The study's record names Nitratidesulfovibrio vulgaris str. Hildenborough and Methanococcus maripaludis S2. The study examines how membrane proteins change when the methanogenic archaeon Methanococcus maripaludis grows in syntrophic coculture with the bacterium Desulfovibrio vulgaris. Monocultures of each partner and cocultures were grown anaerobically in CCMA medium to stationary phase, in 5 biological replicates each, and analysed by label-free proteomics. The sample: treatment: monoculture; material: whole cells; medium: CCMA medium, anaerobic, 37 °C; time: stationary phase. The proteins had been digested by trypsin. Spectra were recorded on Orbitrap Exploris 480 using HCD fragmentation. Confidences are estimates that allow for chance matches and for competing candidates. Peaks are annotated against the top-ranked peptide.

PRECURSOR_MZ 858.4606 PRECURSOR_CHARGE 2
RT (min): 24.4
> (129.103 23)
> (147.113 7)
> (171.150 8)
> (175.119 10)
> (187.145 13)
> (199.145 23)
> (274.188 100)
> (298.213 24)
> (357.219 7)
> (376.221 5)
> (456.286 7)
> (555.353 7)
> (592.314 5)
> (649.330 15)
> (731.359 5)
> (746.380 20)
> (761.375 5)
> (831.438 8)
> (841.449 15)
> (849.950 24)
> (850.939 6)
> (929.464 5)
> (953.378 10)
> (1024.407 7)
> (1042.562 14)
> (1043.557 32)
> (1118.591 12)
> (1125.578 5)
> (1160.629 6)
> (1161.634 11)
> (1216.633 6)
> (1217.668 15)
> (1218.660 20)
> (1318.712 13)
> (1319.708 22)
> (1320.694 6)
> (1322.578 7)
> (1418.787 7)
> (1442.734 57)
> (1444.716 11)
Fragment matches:
y1+: 175.119
y2+: 274.188
parent-NH3++: 849.950
y9+: 1118.591
b12+: 1442.734
Sequence: AREQLPEEVFKDVR [0.60]
Observed mass: 1714.907 Da